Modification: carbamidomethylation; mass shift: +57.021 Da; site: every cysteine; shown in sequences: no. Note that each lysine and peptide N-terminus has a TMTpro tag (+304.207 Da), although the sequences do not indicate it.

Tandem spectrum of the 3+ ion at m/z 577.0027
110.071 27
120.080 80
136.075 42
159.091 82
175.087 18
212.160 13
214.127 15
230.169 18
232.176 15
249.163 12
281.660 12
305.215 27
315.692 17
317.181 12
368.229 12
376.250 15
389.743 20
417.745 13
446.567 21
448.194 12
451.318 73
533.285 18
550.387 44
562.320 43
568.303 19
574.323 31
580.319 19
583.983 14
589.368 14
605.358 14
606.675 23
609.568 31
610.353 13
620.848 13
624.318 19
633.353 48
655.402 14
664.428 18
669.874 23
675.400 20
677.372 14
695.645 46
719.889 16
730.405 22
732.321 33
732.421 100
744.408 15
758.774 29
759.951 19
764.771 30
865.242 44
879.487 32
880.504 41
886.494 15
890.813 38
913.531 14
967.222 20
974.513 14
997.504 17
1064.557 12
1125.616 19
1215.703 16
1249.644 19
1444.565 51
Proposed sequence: EGAAVFWNVK
Probability: 0.99
Molecular formula: C69[13C]14H127N15[15N]4O20 | Monoisotopic mass: 1727.9856 Da | Mass error: +0.4 ppm | Backbone bonds with an ion: 7 of 9 | Protein: Required for meiotic nuclear division protein 1 homolog (RMND1, Q9NWS8) | Residues: 231-240 | Neutral mass: 1727.986 Da
Fragment annotation:
110.071 27 unassigned
120.080 80 F immonium
136.075 42 unassigned
159.091 82 W immonium
175.087 18 unassigned
212.160 13 unassigned
214.127 15 unassigned
230.169 18 unassigned
232.176 15 unassigned
249.163 12 unassigned
281.660 12 unassigned
305.215 27 intact tag
315.692 17 unassigned
317.181 12 unassigned
368.229 12 unassigned
376.250 15 unassigned
389.743 20 unassigned
417.745 13 unassigned
446.567 21 unassigned
448.194 12 int. FWN
451.318 73 y1
533.285 18 unassigned
550.387 44 y2
562.320 43 b3
568.303 19 unassigned
574.323 31 unassigned
580.319 19 unassigned
583.983 14 unassigned
589.368 14 unassigned
605.358 14 a4
606.675 23 unassigned
609.568 31 unassigned
610.353 13 unassigned
620.848 13 unassigned
624.318 19 unassigned
633.353 48 b4
655.402 14 unassigned
664.428 18 y3
669.874 23 unassigned
675.400 20 unassigned
677.372 14 unassigned
695.645 46 unassigned
719.889 16 unassigned
730.405 22 unassigned
732.321 33 unassigned
732.421 100 b5
744.408 15 unassigned
758.774 29 unassigned
759.951 19 unassigned
764.771 30 unassigned
865.242 44 unassigned
879.487 32 b6
880.504 41 unassigned
886.494 15 unassigned
890.813 38 unassigned
913.531 14 unassigned
967.222 20 unassigned
974.513 14 unassigned
997.504 17 unassigned
1064.557 12 unassigned
1125.616 19 unassigned
1215.703 16 unassigned
1249.644 19 unassigned
1444.565 51 unassigned

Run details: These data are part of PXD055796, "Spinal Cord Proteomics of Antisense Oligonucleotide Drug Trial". The origin of the sample is Homo sapiens. Experimental condition: run type: fraction series; material: spinal cord tissue; extract: high-pH reversed-phase peptide fraction; fraction: 23. The digesting enzyme was trypsin. Data were collected with HCD fragmentation on Orbitrap Astral.